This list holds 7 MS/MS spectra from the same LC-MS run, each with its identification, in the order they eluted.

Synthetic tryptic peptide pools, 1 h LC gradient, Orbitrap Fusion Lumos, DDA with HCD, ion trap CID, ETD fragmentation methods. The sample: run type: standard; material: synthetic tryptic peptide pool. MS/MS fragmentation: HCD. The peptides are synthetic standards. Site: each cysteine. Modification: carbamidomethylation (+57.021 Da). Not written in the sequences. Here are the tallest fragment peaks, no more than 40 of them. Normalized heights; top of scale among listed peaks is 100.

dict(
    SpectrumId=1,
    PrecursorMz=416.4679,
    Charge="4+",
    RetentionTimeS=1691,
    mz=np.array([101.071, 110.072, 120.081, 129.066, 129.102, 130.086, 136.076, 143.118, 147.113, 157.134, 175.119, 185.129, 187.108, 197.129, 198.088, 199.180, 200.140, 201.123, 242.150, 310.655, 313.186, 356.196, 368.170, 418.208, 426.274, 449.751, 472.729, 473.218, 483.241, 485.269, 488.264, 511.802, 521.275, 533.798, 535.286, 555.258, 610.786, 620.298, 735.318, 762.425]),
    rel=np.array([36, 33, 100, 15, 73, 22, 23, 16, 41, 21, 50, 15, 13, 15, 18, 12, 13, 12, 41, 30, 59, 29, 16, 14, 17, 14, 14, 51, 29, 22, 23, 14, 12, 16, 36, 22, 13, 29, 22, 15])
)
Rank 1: LQALQFQVDHGNHR, 0.99
Calculated mass: 1661.8386 Da
Peak assignments:
- 101.07: Q immonium
- 110.07: H immonium
- 120.08: F immonium
- 157.13: internal AL-CO
- 175.12: y1
- 185.13: internal AL
- 242.15: b2
- 310.66: y5^2
- 313.19: b3
- 368.17: y6^2
- 426.27: b4
- 472.73: y8-H2O^2
- 473.22: y8-NH3^2
- 483.24: y4
- 555.26: y9^2
- 620.30: y5
- 735.32: y6

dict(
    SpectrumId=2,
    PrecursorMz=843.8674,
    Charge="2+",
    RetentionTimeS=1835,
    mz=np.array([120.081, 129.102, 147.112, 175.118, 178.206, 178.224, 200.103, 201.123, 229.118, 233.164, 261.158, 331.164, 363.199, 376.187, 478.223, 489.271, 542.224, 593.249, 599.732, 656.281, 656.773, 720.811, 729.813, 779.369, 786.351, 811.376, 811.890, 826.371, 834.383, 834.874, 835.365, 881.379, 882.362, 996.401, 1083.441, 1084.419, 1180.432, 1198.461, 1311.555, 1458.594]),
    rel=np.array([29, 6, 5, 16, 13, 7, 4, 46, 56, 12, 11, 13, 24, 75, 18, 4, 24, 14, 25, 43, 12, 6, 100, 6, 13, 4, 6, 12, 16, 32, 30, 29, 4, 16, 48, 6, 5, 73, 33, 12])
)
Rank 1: DIFLDSDCKDDTSR, 0.99
Calculated mass: 1685.7203 Da
Peak assignments:
- 120.08: F immonium
- 175.12: y1
- 201.12: a2
- 229.12: b2
- 233.16: internal IF-CO
- 261.16: internal IF
- 363.20: y3
- 376.19: b3
- 478.22: y4
- 489.27: b4
- 542.22: y9^2
- 593.25: y5
- 599.73: y10^2
- 656.28: y11^2
- 656.77: y11^2 13C
- 720.81: y12-H2O^2
- 729.81: y12^2
- 786.35: y13^2
- 834.87: p-H2O^2
- 835.37: p-NH3^2
- 881.38: y7
- 996.40: y8
- 1083.44: y9
- 1180.43: y10-H2O
- 1198.46: y10
- 1311.56: y11
- 1458.59: y12

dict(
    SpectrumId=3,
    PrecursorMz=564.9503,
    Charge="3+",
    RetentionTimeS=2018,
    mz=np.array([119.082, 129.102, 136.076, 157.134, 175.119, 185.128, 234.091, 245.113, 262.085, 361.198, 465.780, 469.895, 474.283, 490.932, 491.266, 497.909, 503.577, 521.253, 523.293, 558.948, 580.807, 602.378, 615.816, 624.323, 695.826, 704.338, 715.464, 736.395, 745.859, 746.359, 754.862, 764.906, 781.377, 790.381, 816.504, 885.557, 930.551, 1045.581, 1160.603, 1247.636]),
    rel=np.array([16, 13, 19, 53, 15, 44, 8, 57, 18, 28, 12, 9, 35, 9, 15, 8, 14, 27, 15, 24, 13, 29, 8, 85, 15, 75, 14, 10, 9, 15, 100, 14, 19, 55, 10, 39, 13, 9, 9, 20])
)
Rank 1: IATCSDDNTLKIWR, 0.99
Calculated mass: 1691.8301 Da
Peak assignments:
- 157.13: a2
- 175.12: y1
- 185.13: b2
- 234.09: internal TC-CO
- 262.09: internal TC
- 361.20: y2
- 465.78: y7^2
- 469.90: y11^3
- 474.28: y3
- 503.58: y12^3
- 523.29: y8^2
- 558.95: p-H2O^3
- 580.81: y9^2
- 602.38: y4
- 615.82: y10-NH3^2
- 624.32: y10^2
- 695.83: y11-NH3^2
- 704.34: y11^2
- 715.46: y5
- 745.86: y12-H2O^2
- 746.36: y12-H2O^2 13C
- 754.86: y12^2
- 781.38: y13-H2O^2
- 790.38: y13^2
- 816.50: y6
- 930.55: y7
- 1045.58: y8
- 1160.60: y9
- 1247.64: y10

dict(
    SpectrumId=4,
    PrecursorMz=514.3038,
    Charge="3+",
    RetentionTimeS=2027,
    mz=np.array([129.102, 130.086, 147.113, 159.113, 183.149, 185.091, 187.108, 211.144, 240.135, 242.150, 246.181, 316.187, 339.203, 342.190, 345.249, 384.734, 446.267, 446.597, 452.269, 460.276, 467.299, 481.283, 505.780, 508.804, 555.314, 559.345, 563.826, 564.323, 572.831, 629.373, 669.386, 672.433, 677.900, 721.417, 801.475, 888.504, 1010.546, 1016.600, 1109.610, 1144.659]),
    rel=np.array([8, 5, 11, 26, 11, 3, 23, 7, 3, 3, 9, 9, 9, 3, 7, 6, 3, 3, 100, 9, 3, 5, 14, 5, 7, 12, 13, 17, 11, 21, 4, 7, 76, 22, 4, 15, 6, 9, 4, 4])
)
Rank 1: VSPLQKSEIVDVVK, 0.99
Calculated mass: 1539.8872 Da
Peak assignments:
- 129.10: y1-H2O
- 130.09: y1-NH3
- 147.11: y1
- 159.11: a2
- 183.15: internal PL-CO
- 185.09: internal SP
- 187.11: b2
- 211.14: internal PL
- 242.15: internal LQ
- 246.18: y2
- 339.20: internal PLQ
- 345.25: y3
- 452.27: y12^3
- 460.28: y4
- 467.30: internal PLQK
- 481.28: y13^3
- 508.80: y9^2
- 559.35: y5
- 563.83: y10-H2O^2
- 564.32: y10-NH3^2
- 572.83: y10^2
- 629.37: y11^2
- 669.39: y12-NH3^2
- 672.43: y6
- 677.90: y12^2
- 721.42: y13^2
- 801.48: y7
- 888.50: y8
- 1016.60: y9
- 1144.66: y10

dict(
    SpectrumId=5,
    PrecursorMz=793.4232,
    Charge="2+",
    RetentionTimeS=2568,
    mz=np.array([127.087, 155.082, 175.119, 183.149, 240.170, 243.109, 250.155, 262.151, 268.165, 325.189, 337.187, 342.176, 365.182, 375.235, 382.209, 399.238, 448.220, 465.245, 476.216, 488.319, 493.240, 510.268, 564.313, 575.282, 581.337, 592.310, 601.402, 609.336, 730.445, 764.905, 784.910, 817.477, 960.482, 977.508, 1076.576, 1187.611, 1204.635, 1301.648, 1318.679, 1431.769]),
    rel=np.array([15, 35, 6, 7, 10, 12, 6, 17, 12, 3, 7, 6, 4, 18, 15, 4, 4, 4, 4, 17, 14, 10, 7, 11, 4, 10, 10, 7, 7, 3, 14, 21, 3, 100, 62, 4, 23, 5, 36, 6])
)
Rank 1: GPINQVCSEILLSR, 0.99
Calculated mass: 1584.8294 Da
Peak assignments:
- 127.09: a2
- 155.08: b2
- 175.12: y1
- 240.17: a3
- 243.11: internal NQ
- 250.16: b3-H2O
- 262.15: y2
- 268.17: b3
- 325.19: internal PIN
- 342.18: internal NQV
- 365.18: b4-NH3
- 375.24: y3
- 382.21: b4
- 488.32: y4
- 493.24: b5-NH3
- 510.27: b5
- 581.34: a6
- 592.31: b6-NH3
- 601.40: y5
- 609.34: b6
- 730.45: y6
- 764.91: y13^2
- 784.91: p-NH3^2
- 817.48: y7
- 960.48: y8-NH3
- 977.51: y8
- 1076.58: y9
- 1187.61: y10-NH3
- 1204.64: y10
- 1301.65: y11-NH3
- 1318.68: y11
- 1431.77: y12

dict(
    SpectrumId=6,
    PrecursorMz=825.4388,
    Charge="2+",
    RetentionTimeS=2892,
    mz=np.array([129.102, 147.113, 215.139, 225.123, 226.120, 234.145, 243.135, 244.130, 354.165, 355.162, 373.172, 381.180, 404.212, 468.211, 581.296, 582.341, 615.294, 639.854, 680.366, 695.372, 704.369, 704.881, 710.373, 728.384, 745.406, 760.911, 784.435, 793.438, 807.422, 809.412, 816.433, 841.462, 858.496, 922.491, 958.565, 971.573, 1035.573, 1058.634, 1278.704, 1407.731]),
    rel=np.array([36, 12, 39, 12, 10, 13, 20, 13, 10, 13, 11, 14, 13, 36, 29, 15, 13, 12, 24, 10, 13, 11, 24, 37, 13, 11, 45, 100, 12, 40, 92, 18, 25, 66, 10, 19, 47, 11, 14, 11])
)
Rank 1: EIEDKILEVLSM(+15.99)SK, 0.99
Calculated mass: 1648.8593 Da
Peak assignments:
- 129.10: y1-H2O
- 147.11: y1
- 215.14: a2
- 225.12: b2-H2O
- 234.15: y2
- 243.14: b2
- 244.13: internal DK
- 354.17: b3-H2O
- 355.16: internal EDK-H2O
- 373.17: internal EDK
- 381.18: y3
- 404.21: y4-CH4SO
- 468.21: y4
- 581.30: y5
- 582.34: y10^2
- 615.29: b5
- 639.85: y11^2
- 680.37: y6
- 695.37: y12-H2O^2
- 704.37: y12^2
- 704.88: y12^2 13C
- 710.37: b6-H2O
- 728.38: b6
- 745.41: y7-CH4SO
- 760.91: y13^2
- 793.44: p-CH4SO^2
- 809.41: y7
- 816.43: p-H2O^2
- 841.46: b7
- 858.50: y8-CH4SO
- 922.49: y8
- 971.57: y9-CH4SO
- 1035.57: y9
- 1278.70: y11
- 1407.73: y12

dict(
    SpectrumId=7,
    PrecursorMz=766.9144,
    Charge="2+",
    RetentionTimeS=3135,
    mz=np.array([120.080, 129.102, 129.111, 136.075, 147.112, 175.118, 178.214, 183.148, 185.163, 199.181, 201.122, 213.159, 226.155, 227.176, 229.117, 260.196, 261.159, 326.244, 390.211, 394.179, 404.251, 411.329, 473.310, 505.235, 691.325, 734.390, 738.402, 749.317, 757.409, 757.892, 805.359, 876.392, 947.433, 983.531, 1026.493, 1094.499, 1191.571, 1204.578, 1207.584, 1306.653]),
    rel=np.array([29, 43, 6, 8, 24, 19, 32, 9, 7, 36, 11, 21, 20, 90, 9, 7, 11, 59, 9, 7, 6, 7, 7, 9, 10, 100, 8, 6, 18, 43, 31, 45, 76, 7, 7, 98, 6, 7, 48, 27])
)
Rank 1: ILVLFAANWDQSR, 0.99
Calculated mass: 1531.8147 Da
Peak assignments:
- 120.08: F immonium
- 129.11: R immonium
- 175.12: y1
- 185.16: internal LV-CO
- 199.18: a2
- 213.16: internal LV
- 227.18: b2
- 261.16: internal LF
- 326.24: b3
- 390.21: y3
- 394.18: y6-H2O^2
- 473.31: internal LVLF
- 505.24: y4
- 691.33: y5
- 805.36: y6
- 876.39: y7
- 947.43: y8
- 1094.50: y9
- 1207.58: y10
- 1306.65: y11